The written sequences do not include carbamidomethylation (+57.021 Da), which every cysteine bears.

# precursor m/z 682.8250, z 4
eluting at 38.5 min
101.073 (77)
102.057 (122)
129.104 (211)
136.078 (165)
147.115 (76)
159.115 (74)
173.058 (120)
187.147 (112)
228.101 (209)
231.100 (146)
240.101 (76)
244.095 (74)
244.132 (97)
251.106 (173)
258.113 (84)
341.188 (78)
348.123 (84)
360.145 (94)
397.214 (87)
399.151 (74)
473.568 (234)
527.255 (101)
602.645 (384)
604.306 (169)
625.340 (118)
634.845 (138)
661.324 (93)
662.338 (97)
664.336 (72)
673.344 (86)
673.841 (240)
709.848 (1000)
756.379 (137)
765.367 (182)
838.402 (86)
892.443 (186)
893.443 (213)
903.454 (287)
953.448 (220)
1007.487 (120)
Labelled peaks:
147.115,y1 +K
397.214,y3 +SY
892.443,y7
661.324,y11^2+
709.848,y12^2+ +P
473.568,y12^3+
838.402,y14^2+ +EQ
953.448,y16^2+ +TE
129.104,y1-H2O
527.255,y4-NH3
765.367,y13-NH3^2+
228.101,b3-H2O
341.188,b4-H2O
173.058,int. GD
231.100,int. TE
240.101,int. EQ-H2O
251.106,int. YS
258.113,int. EQ
360.145,int. TEE
101.073,imm. Q
102.057,imm. E
136.078,imm. Y
Plausible peptides:
  GSTIDYSVTEEQPGDEKPNHFSYK, probability 0.90
Modifications: none
Precursor mass error: +15.0 ppm
Share of listed intensity explained: 60%
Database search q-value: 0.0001
Measured neutral mass: 2727.271 Da
Order not fixed by the main ion series: G1-V8, T9-E10, E11-Q12, G14-K17, P18-F21, S22-Y23

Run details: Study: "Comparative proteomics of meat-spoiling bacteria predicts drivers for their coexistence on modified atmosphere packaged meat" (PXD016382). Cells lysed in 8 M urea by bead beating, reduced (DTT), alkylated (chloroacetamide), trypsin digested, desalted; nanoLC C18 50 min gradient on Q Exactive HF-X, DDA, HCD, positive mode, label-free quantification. Sample details: material: bacterial cells; medium: meat simulation medium; time: exponential growth phase. Digest: trypsin. The peptide ions were fragmented by HCD; the mass spectrometer was Q Exactive HF-X.